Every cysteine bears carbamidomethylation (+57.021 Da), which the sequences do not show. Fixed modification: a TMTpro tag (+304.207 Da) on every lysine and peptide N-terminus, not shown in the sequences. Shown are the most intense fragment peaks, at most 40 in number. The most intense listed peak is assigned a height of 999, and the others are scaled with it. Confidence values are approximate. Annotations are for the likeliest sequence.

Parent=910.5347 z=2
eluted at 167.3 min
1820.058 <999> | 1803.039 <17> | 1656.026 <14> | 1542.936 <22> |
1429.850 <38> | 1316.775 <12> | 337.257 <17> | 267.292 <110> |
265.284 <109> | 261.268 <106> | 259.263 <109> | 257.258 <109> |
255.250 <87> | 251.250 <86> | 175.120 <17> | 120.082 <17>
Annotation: y1 = 175.12; precursor = 1820.06; Imm-F = 120.08
ID: SFQEILQIVSPVR
Chance of being right: 60%

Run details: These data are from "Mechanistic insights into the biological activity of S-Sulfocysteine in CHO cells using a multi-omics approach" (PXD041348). In terms of species, the sample is from Cricetulus griseus. Recorded for this sample: run type: fraction series; strain: CHO-K1 GS; material: cells; extract: tryptic peptides, high pH reversed-phase fraction; fraction: fraction 4. The proteins had been digested by trypsin. Measured on timsTOF Pro.